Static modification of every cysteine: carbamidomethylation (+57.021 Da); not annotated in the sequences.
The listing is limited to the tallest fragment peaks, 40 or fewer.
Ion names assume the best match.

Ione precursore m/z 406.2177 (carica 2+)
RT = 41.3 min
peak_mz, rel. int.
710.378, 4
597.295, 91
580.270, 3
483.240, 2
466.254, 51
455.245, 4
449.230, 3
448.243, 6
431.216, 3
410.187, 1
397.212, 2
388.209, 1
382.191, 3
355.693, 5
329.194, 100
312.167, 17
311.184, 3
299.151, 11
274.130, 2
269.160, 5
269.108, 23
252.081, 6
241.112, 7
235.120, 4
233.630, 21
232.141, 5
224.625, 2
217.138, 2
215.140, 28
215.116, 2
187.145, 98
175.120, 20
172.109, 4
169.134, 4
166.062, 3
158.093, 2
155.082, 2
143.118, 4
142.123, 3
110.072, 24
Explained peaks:
y1 +R: 175.120
y2 +G: 232.141
y3 +P: 329.194
y4 +H: 466.254
y4++: 233.630
y5 +M: 597.295
y5++: 299.151
y6 +L: 710.378
y6++: 355.693
b2 +TL: 215.140
b4 +MH: 483.240
y1-NH3: 158.093
y2-NH3: 215.116
y3-H2O: 311.184
y3-NH3: 312.167
y4-H2O: 448.243
y4-NH3: 449.230
y5-NH3: 580.270
a2: 187.145
a4: 455.245
precursor-H2O++: 397.212
int(PG): 155.082
int(HP): 235.120
int(MH-CO): 241.112
int(MH): 269.108
int(LMH): 382.191
imm. H: 110.072
Suggested sequence: TLMHPGR
Certainty: 99%
Modified residues: none | Calculated mass: 810.4170 Da | Precursor mass error: +4.7 ppm | Share of listed intensity explained: 93% | Bonds covered: 6 of 6 | Organism: Homo sapiens | Order taken from the database: none

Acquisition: The sample was taken from Homo sapiens. Precursors were fragmented using HCD.